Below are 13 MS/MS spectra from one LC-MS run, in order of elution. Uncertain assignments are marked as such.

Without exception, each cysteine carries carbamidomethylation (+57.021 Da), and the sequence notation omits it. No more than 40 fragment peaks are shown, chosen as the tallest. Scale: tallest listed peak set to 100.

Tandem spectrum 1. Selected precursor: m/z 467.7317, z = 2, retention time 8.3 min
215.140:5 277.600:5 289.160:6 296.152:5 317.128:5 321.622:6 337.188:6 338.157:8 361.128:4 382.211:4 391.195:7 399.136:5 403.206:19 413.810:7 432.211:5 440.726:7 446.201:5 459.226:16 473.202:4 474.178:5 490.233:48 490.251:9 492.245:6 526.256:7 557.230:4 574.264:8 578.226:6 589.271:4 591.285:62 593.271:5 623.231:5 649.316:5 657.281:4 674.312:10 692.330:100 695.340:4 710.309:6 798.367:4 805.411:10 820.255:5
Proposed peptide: ELTTSNNR (99%)
Error: -2.9 ppm
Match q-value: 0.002
Source protein: TonB-dependent receptor (CCNA_01859, A0A0H3C8C8)
Protein's organism: Caulobacter vibrioides
Observed mass: 933.449 Da
Assigned peaks:
215.140 5 a2
277.600 5 none
289.160 6 y2
296.152 5 y5^2
317.128 5 none
321.622 6 none
337.188 6 none
338.157 8 y6-17^2
361.128 4 none
382.211 4 none
391.195 7 none
399.136 5 none
403.206 19 y3
413.810 7 none
432.211 5 none
440.726 7 none
446.201 5 none
459.226 16 p-17^2
473.202 4 y4-17
474.178 5 none
490.233 48 y4
490.251 9 none
492.245 6 none
526.256 7 none
557.230 4 none
574.264 8 y5-17
578.226 6 none
589.271 4 none
591.285 62 y5
593.271 5 none
623.231 5 none
649.316 5 none
657.281 4 none
674.312 10 y6-18
692.330 100 y6
695.340 4 none
710.309 6 none
798.367 4 none
805.411 10 y7
820.255 5 none

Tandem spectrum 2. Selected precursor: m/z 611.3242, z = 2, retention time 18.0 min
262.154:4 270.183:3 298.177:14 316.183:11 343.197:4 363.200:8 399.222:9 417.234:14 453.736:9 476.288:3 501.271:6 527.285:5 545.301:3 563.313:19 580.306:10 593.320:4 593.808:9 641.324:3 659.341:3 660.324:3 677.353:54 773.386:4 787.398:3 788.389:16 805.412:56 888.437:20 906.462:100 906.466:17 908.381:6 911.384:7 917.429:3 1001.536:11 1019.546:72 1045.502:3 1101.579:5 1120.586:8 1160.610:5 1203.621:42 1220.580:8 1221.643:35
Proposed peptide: TTITQNSLTSR (99%)
Error: -1.8 ppm
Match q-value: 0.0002
Source protein: OAR protein (CCNA_00974, A0A0H3C6X0)
Protein's organism: Caulobacter vibrioides
Observed mass: 1220.634 Da
Assigned peaks:
262.154 4 y2
270.183 3 none
298.177 14 b3-18
316.183 11 b3
343.197 4 int. ITQ
363.200 8 y3
399.222 9 b4-18
417.234 14 b4
453.736 9 y8^2
476.288 3 y4
501.271 6 y9-18^2
527.285 5 b5-18
545.301 3 b5
563.313 19 y5
580.306 10 none
593.320 4 none
593.808 9 none
641.324 3 b6-18
659.341 3 b6
660.324 3 y6-17
677.353 54 y6
773.386 4 none
787.398 3 y7-18
788.389 16 y7-17
805.412 56 y7
888.437 20 y8-18
906.462 100 none
906.466 17 y8
908.381 6 none
911.384 7 none
917.429 3 none
1001.536 11 y9-18
1019.546 72 y9
1045.502 3 none
1101.579 5 none
1120.586 8 y10
1160.610 5 none
1203.621 42 none
1220.580 8 none
1221.643 35 p

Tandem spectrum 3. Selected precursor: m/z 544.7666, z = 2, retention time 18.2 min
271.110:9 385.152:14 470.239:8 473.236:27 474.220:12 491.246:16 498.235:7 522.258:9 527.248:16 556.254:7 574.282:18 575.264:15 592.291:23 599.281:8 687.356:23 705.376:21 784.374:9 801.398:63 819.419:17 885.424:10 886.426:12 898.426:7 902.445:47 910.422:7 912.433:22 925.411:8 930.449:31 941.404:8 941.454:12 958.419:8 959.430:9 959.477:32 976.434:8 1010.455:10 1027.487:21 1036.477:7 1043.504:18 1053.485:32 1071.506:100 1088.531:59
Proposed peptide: unassigned
Observed mass: 1087.519 Da

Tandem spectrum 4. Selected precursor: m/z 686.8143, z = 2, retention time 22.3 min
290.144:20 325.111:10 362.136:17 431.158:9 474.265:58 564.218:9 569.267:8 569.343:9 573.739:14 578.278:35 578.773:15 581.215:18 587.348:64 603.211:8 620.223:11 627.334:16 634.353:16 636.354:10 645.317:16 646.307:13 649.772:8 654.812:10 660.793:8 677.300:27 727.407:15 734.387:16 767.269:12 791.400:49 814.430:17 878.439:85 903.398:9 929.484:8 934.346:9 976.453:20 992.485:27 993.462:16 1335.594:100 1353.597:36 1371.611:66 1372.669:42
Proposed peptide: ESYNSGM[Oxidation]IALDR as its M+1 isotope (99%)
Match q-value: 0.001
Source protein: TonB dependent receptor (CCNA_02743, A0A0H3C9W4)
Protein's organism: Caulobacter vibrioides
Observed mass: 1371.614 Da (M+1 peak)
Assigned peaks:
290.144 20 y2
325.111 10 none
362.136 17 b3-18
431.158 9 none
474.265 58 y4
564.218 9 none
569.267 8 y10-18^2
569.343 9 y5-18
573.739 14 none
578.278 35 y10^2
578.773 15 none
581.215 18 b5
587.348 64 y5
603.211 8 none
620.223 11 b6-18
627.334 16 none
634.353 16 none
636.354 10 none
645.317 16 none
646.307 13 none
649.772 8 none
654.812 10 none
660.793 8 none
677.300 27 p-18^2
727.407 15 y7-64
734.387 16 y6
767.269 12 b7-18
791.400 49 y7
814.430 17 none
878.439 85 y8
903.398 9 none
929.484 8 none
934.346 9 none
976.453 20 none
992.485 27 y9
993.462 16 none
1335.594 100 none
1353.597 36 none
1371.611 66 p
1372.669 42 none

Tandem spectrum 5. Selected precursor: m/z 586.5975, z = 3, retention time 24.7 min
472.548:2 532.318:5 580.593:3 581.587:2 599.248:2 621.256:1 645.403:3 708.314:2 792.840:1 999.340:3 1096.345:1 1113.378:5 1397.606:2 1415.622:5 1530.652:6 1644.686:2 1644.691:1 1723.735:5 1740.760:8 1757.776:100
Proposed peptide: LNDPSGDFDNLGATKR with a potassium ion in place of a proton (+37.956 Da); the site is not settled (40%)
Observed mass: 1756.771 Da
Assigned peaks:
472.548 2 y13^3
532.318 5 y5
580.593 3 p-18^3
581.587 2 none
599.248 2 none
621.256 1 none
645.403 3 y6
708.314 2 y13^2
792.840 1 none
999.340 3 b9
1096.345 1 b10-17
1113.378 5 b10
1397.606 2 y13-18
1415.622 5 y13
1530.652 6 y14
1644.686 2 none
1644.691 1 y15
1723.735 5 none
1740.760 8 none
1757.776 100 p

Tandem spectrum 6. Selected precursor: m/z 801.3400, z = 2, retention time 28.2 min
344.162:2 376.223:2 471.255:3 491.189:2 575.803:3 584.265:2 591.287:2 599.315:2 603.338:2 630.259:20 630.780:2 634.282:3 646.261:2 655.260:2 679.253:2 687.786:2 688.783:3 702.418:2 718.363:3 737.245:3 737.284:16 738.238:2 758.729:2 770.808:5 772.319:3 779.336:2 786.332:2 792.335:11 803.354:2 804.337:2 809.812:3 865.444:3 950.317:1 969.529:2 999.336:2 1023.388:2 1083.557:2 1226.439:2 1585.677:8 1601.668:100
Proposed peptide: LNDPSGDFDNLGATK and a calcium ion in place of two protons (+37.947 Da), position not fixed by the fragments (90%)
Source protein: TonB-dependent receptor (CCNA_01859, A0A0H3C8C8)
Protein's organism: Caulobacter vibrioides
Observed mass: 1600.665 Da
Assigned peaks:
344.162 2 none
376.223 2 y4
471.255 3 none
491.189 2 none
575.803 3 none
584.265 2 b6
591.287 2 none
599.315 2 none
603.338 2 y6
630.259 20 y12^2
630.780 2 none
634.282 3 none
646.261 2 none
655.260 2 none
679.253 2 y13-17^2
687.786 2 y13^2
688.783 3 none
702.418 2 none
718.363 3 y7
737.245 3 b7
737.284 16 none
738.238 2 none
758.729 2 none
770.808 5 none
772.319 3 none
779.336 2 none
786.332 2 none
792.335 11 p-18^2
803.354 2 none
804.337 2 none
809.812 3 none
865.444 3 y8
950.317 1 none
969.529 2 none
999.336 2 b9
1023.388 2 none
1083.557 2 none
1226.439 2 none
1585.677 8 none
1601.668 100 p

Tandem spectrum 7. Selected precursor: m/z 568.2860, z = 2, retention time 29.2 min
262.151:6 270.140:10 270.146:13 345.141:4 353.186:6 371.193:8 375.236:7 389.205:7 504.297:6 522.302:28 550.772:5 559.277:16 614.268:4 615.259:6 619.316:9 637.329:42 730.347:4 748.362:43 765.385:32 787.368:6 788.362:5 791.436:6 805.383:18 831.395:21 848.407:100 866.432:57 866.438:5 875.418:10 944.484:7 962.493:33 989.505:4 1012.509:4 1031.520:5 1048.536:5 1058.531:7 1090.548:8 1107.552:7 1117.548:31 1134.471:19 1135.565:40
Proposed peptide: SSIT[Dehydrated]QDFISR (45%); SS[Dehydrated]ITQDFISR (35%); S[Dehydrated]SITQDFISR (10%)
These differ only in where the modification sits.
Source protein: TonB-dependent receptor (CCNA_00210, A0A0H3C4Q2)
Protein's organism: Caulobacter vibrioides
Observed mass: 1134.557 Da
Assigned peaks (first sequence):
262.151 6 y2
270.140 10 none
270.146 13 b3-18
345.141 4 none
353.186 6 b4-18
371.193 8 b4
375.236 7 y3
389.205 7 none
504.297 6 y4-18
522.302 28 y4
550.772 5 none
559.277 16 p-18^2
614.268 4 b6
615.259 6 none
619.316 9 y5-18
637.329 42 y5
730.347 4 none
748.362 43 y6-17
765.385 32 y6
787.368 6 none
788.362 5 none
791.436 6 none
805.383 18 none
831.395 21 y7-17
848.407 100 none
866.432 57 none
866.438 5 none
875.418 10 none
944.484 7 y8-17
962.493 33 none
989.505 4 none
1012.509 4 none
1031.520 5 y9-17
1048.536 5 y9
1058.531 7 none
1090.548 8 none
1107.552 7 none
1117.548 31 none
1134.471 19 none
1135.565 40 p

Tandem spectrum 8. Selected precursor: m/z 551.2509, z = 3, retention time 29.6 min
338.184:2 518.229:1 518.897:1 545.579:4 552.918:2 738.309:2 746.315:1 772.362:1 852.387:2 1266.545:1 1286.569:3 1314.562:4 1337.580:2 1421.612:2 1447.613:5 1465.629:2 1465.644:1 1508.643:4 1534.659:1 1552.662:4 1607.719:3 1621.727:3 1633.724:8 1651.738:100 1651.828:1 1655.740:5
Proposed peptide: VSQATLNQFSAEYR with a calcium ion in place of two protons (+37.947 Da); the site is not settled (40%)
Observed mass: 1650.731 Da
Assigned peaks:
338.184 2 y2
518.229 1 y13^3
518.897 1 none
545.579 4 p-17^3
552.918 2 none
738.309 2 none
746.315 1 none
772.362 1 none
852.387 2 none
1266.545 1 y10
1286.569 3 a12
1314.562 4 b12
1337.580 2 y11
1421.612 2 none
1447.613 5 y12-18
1465.629 2 none
1465.644 1 y12
1508.643 4 none
1534.659 1 y13-18
1552.662 4 y13
1607.719 3 none
1621.727 3 none
1633.724 8 none
1651.738 100 p
1651.828 1 none
1655.740 5 none

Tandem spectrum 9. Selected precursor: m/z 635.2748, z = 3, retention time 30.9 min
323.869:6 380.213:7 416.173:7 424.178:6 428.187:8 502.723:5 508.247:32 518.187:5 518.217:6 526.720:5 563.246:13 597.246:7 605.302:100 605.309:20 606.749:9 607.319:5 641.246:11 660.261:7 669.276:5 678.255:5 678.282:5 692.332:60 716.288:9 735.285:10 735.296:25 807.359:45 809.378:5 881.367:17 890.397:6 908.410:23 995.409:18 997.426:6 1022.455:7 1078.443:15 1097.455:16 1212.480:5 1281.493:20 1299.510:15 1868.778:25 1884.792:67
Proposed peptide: GKN[Deamidated]DFDGFNTDSPEFGR (95%)
Error: +0.3 ppm
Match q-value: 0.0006
Source protein: Vitamin B12 receptor (CCNA_01826, A0A0H3C7I0)
Protein's organism: Caulobacter vibrioides
Observed mass: 1902.803 Da
Assigned peaks:
323.869 6 none
380.213 7 none
416.173 7 b4
424.178 6 none
428.187 8 none
502.723 5 y9-18^2
508.247 32 y4
518.187 5 none
518.217 6 none
526.720 5 none
563.246 13 b5
597.246 7 none
605.302 100 y5
605.309 20 none
606.749 9 b11^2
607.319 5 none
641.246 11 b12-18^2
660.261 7 b6-18
669.276 5 none
678.255 5 none
678.282 5 b6
692.332 60 y6
716.288 9 none
735.285 10 none
735.296 25 b7
807.359 45 y7
809.378 5 none
881.367 17 none
890.397 6 y8-18
908.410 23 y8
995.409 18 none
997.426 6 none
1022.455 7 y9
1078.443 15 none
1097.455 16 b10
1212.480 5 b11
1281.493 20 b12-18
1299.510 15 b12
1868.778 25 none
1884.792 67 none

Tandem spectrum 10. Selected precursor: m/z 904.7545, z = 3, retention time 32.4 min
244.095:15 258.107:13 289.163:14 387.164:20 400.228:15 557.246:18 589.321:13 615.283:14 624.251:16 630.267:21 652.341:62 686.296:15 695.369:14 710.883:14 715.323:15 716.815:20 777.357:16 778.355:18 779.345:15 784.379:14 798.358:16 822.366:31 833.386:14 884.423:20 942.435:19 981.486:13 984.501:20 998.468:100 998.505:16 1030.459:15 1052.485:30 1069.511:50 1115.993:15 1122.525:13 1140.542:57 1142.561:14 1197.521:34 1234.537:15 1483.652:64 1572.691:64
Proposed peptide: VDVNQ[Deamidated]GTTDVDSPTAAAAGGTMNYVTR (50%); VDVN[Deamidated]QGTTDVDSPTAAAAGGTMNYVTR (35%)
These differ only in where the modification sits.
Source protein: TonB-dependent receptor (CCNA_00210, A0A0H3C4Q2)
Protein's organism: Caulobacter vibrioides
Observed mass: 2711.242 Da
Assigned peaks (first sequence):
244.095 15 none
258.107 13 none
289.163 14 none
387.164 20 none
400.228 15 none
557.246 18 b5
589.321 13 none
615.283 14 none
624.251 16 none
630.267 21 none
652.341 62 y5
686.296 15 none
695.369 14 none
710.883 14 none
715.323 15 b7
716.815 20 none
777.357 16 none
778.355 18 none
779.345 15 none
784.379 14 y16^2
798.358 16 b8-18
822.366 31 none
833.386 14 y17-17^2
884.423 20 y7
942.435 19 none
981.486 13 none
984.501 20 none
998.468 100 y9
998.505 16 none
1030.459 15 b10
1052.485 30 y10-17
1069.511 50 y10
1115.993 15 none
1122.525 13 y11-18
1140.542 57 y11
1142.561 14 none
1197.521 34 none
1234.537 15 none
1483.652 64 b15-18
1572.691 64 b16

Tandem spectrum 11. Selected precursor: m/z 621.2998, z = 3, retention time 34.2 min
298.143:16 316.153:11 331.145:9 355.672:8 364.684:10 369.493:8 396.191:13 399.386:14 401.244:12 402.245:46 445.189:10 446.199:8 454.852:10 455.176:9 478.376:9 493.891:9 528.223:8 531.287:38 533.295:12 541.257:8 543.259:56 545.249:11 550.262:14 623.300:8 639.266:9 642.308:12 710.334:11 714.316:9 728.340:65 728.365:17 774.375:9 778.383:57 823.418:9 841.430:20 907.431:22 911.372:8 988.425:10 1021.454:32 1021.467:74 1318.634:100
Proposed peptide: VTDLDPSINEGW[Trp->Kynurenin]EAGVR (90%)
Error: -4.2 ppm
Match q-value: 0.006
Source protein: TonB-dependent receptor (CCNA_01859, A0A0H3C8C8)
Protein's organism: Caulobacter vibrioides
Observed mass: 1860.878 Da
Assigned peaks:
298.143 16 b3-18
316.153 11 b3
331.145 9 none
355.672 8 none
364.684 10 none
369.493 8 none
396.191 13 none
399.386 14 none
401.244 12 none
402.245 46 y4
445.189 10 int. TDLD
446.199 8 none
454.852 10 none
455.176 9 none
478.376 9 none
493.891 9 none
528.223 8 none
531.287 38 y5
533.295 12 none
541.257 8 int. PSINE
543.259 56 none
545.249 11 none
550.262 14 none
623.300 8 b6-18
639.266 9 none
642.308 12 none
710.334 11 b7-18
714.316 9 none
728.340 65 b7
728.365 17 none
774.375 9 none
778.383 57 y7
823.418 9 b8-18
841.430 20 b8
907.431 22 y8
911.372 8 none
988.425 10 none
1021.454 32 none
1021.467 74 y9
1318.634 100 y12

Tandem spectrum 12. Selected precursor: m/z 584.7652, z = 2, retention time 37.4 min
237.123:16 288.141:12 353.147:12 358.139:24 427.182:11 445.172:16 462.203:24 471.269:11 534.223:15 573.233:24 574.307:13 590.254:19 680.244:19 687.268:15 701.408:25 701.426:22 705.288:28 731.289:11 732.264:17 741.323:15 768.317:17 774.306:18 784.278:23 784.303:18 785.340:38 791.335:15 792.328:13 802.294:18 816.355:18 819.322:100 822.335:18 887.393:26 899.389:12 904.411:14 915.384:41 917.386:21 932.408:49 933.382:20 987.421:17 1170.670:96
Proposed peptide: AFNEQDNIAF (99%)
Error: -3.3 ppm
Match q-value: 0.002
Source protein: TonB-dependent receptor (CCNA_00210, A0A0H3C4Q2)
Protein's organism: Caulobacter vibrioides
Observed mass: 1167.516 Da
Assigned peaks:
237.123 16 y2
288.141 12 none
353.147 12 none
358.139 24 none
427.182 11 none
445.172 16 b4-17
462.203 24 b4
471.269 11 none
534.223 15 none
573.233 24 b5-17
574.307 13 none
590.254 19 b5
680.244 19 none
687.268 15 b6-18
701.408 25 none
701.426 22 none
705.288 28 b6
731.289 11 none
732.264 17 none
741.323 15 none
768.317 17 none
774.306 18 none
784.278 23 none
784.303 18 none
785.340 38 none
791.335 15 a7
792.328 13 none
802.294 18 b7-17
816.355 18 none
819.322 100 b7
822.335 18 none
887.393 26 none
899.389 12 none
904.411 14 a8
915.384 41 b8-17
917.386 21 none
932.408 49 b8
933.382 20 y8-17
987.421 17 none
1170.670 96 none

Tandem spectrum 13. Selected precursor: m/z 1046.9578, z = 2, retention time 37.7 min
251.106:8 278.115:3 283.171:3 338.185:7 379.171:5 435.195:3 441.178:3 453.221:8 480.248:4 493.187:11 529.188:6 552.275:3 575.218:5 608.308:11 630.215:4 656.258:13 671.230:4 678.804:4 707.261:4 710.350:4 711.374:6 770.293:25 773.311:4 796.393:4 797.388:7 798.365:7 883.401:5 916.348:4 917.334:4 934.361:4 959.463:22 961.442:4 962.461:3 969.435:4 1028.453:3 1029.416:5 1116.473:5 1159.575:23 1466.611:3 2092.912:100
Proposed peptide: VDYDYN[Deamidated]YLSYSTGVNYR (50%); VDYDYNYLSYSTGVNYR as its M+1 isotope (20%)
Either deamidation, or the instrument picked a heavier isotope.
Observed mass: 2091.901 Da
Assigned peaks (first sequence):
251.106 8 none
278.115 3 none
283.171 3 none
338.185 7 y2
379.171 5 none
435.195 3 y3-17
441.178 3 none
453.221 8 none
480.248 4 none
493.187 11 b4
529.188 6 none
552.275 3 none
575.218 5 none
608.308 11 y5
630.215 4 none
656.258 13 b5
671.230 4 none
678.804 4 none
707.261 4 none
710.350 4 none
711.374 6 none
770.293 25 none
773.311 4 none
796.393 4 y7
797.388 7 none
798.365 7 none
883.401 5 none
916.348 4 b7-18
917.334 4 b7-17
934.361 4 b7
959.463 22 y8
961.442 4 none
962.461 3 none
969.435 4 none
1028.453 3 none
1029.416 5 b8-18
1116.473 5 b9-18
1159.575 23 y10
1466.611 3 none
2092.912 100 p

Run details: The sample was obtained from Caulobacter vibrioides NA1000. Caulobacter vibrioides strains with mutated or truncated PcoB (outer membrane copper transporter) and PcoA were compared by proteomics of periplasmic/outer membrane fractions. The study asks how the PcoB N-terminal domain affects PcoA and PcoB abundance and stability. Recorded for this sample: strain: NA1000; medium: PYE. Enzyme used for proteolysis: trypsin. Instrument used: timsTOF Pro.